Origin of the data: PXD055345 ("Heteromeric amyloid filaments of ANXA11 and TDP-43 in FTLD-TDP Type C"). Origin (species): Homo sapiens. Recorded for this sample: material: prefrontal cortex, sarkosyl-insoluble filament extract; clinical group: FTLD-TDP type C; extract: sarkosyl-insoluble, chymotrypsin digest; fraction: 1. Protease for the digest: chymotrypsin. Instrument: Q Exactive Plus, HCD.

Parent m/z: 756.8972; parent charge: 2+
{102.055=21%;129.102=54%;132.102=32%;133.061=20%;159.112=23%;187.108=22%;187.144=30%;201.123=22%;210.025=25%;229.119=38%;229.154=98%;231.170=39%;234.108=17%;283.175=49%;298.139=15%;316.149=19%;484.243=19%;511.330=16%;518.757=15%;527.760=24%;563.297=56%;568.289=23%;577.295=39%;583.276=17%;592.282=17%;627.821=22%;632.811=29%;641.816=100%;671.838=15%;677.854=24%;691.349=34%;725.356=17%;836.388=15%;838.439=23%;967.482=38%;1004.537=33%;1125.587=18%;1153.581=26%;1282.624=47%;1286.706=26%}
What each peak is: 132.102 -> y1+; 231.170 -> y2+; 725.356 -> b6+; 838.439 -> b7+; 967.482 -> b8+; 484.243 -> b8++; 527.760 -> b9++; 1153.581 -> b10+; 577.295 -> b10++; 1282.624 -> b11+; 641.816 -> b11++; 691.349 -> b12++; 518.757 -> b9-H2O++; 568.289 -> b10-H2O++; 632.811 -> b11-H2O++; 1125.587 -> a10+; 159.112 -> int(SV-CO); 187.108 -> int(SV); 201.123 -> int(VE-CO); 229.119 -> int(VE); 298.139 -> int(ESV-H2O); 316.149 -> int(ESV); 102.055 -> immonium E
Top candidate: [Gln->pyro-Glu]-QERKEALESVEVL
ID confidence: 99%
Mods: cyclisation to pyroglutamate on the N-terminus
Mass error: -2.2 ppm
Matched intensity: 56%
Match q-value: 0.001
Protein match: Cytoskeleton-associated protein 5 (CKAP5, Q14008)
Position in protein: 294-306
Taxon: Homo sapiens
Precursor neutral mass: 1511.780 Da
Stretches of unproven order: Q1-A6